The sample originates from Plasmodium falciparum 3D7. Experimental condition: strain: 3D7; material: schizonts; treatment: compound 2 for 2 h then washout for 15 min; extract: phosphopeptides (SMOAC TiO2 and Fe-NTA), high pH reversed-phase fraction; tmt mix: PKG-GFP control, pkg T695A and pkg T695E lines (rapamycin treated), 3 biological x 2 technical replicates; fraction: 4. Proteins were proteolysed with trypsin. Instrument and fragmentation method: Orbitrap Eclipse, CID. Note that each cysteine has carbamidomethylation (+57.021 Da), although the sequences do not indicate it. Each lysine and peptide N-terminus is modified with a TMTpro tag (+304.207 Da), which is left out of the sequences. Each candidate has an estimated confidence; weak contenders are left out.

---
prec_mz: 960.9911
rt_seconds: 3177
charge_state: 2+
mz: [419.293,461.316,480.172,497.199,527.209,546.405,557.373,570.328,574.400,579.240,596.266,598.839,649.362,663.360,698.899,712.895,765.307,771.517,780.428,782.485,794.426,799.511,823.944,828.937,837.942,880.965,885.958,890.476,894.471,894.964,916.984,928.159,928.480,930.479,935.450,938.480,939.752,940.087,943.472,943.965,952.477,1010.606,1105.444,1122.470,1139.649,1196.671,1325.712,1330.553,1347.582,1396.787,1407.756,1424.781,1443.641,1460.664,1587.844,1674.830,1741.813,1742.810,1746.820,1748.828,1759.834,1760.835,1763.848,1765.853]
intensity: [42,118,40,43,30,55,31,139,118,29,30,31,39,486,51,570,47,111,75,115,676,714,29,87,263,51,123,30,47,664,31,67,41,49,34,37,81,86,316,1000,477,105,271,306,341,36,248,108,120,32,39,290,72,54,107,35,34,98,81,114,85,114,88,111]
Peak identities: y4 at 497.199, y5 at 596.266, y10 at 1122.470, y12 at 1347.582, y13 at 1460.664, b1 at 461.316, b2 at 574.400, b4 at 799.511, b6 at 1010.606, b7 at 1139.649, b7 2+ at 570.328, b8 at 1196.671, b8 2+ at 598.839, b9 at 1325.712, b9 2+ at 663.360, b10 at 1424.781, b10 2+ at 712.895, b11 at 1587.844, b11 2+ at 794.426, b12 2+ at 837.942, b13 2+ at 894.964, y4-NH3 at 480.172, y5-NH3 at 579.240, y7-NH3 at 765.307, y10-NH3 at 1105.444, y12-NH3 at 1330.553, y13-NH3 at 1443.641, b2-NH3 at 557.373, b4-NH3 at 782.485, b10-NH3 at 1407.756, b12-H2O 2+ at 828.937, b13-H2O 2+ at 885.958, a2 at 546.405, a4 at 771.517, a10 at 1396.787, parent-NH3 2+ at 952.477, internal-PNEGE at 527.209
Candidates, best first:
1. RLPQPNEGEVYSNN | 99%
Calculated mass: 1919.9662 Da | Source protein: Ubiquitin-conjugating enzyme E2, putative (PF3D7_0305700, O97241) | Position in protein: 129-142 | Observed mass: 1919.968 Da | Residues whose order the peaks leave open: P3-Q4, P5-N6